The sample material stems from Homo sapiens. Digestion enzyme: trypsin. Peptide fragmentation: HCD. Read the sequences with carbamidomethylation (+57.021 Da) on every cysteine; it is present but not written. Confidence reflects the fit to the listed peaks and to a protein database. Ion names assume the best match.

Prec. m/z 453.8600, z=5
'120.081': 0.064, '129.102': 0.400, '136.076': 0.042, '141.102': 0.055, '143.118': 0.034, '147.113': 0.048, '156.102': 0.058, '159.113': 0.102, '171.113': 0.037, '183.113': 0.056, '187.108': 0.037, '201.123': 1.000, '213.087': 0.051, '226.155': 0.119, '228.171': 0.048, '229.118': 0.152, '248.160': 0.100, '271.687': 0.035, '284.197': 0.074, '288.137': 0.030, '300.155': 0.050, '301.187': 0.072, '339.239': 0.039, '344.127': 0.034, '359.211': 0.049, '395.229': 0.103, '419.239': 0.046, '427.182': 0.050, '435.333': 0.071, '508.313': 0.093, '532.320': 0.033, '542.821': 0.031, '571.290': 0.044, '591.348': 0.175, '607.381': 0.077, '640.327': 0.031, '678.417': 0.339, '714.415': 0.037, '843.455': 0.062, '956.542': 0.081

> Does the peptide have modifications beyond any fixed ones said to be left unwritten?
None.

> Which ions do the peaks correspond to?
129.10 (y1-H2O), 147.11 (y1), 226.16 (y2-H2O), 228.17 (b2), 271.69 (y5++), 301.19 (y3), 359.21 (b3), 542.82 (y10++), 571.29 (b5), 591.35 (y11++), 714.42 (y7), 843.46 (y8), 956.54 (y9)

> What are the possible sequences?
VKMPDVDISVPKIEGDLKGPK [90%]

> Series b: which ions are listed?
b2, b3 and b5.

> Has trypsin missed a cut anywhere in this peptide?
3 in total, after K2, K12 and K18.

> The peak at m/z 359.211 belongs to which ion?
Assignment for m/z 359.211: b3, i.e. the first 3 residues (VKM), charge 1+.

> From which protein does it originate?
Neuroblast differentiation-associated protein AHNAK (AHNAK, Q09666), residues 5143 to 5163.